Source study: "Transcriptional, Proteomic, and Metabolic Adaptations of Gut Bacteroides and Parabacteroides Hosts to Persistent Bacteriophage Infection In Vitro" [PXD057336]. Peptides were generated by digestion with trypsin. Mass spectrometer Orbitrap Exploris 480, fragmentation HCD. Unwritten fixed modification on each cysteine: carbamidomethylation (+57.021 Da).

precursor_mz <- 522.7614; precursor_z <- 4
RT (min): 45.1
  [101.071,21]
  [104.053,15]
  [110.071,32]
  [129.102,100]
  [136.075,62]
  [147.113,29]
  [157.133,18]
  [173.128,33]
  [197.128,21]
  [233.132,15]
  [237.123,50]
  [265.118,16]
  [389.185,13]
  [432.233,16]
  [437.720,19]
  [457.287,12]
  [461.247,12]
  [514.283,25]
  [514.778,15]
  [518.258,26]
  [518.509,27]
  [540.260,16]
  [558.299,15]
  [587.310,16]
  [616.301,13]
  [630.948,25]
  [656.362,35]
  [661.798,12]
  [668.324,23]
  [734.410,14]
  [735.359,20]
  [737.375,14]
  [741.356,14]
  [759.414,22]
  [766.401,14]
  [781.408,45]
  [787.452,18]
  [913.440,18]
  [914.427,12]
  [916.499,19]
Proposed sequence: QLDIHYYNKPNSGPGQTR (probable)
Modified residues: none
Chemical formula: C91H138N28O29
Monoisotopic mass: 2087.0185 Da
Intensity explained: 27%
Cleavages seen: 6 of 17
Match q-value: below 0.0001
Neutral mass: 2087.016 Da
Order not fixed by the main ion series: Q1-L2, D3-I4, Y6-K9, P10-G13, G15-R18
Peaks accounted for: 101.071 a(1) | 110.071 imm H | 136.075 imm Y | 461.247 y(4) | 518.258 prec-H2O++++ | 518.509 prec-NH3++++ | 540.260 y(14)+++ | 558.299 y(5) | 616.301 y(16)+++ | 741.356 y(13)++ | 913.440 y(9)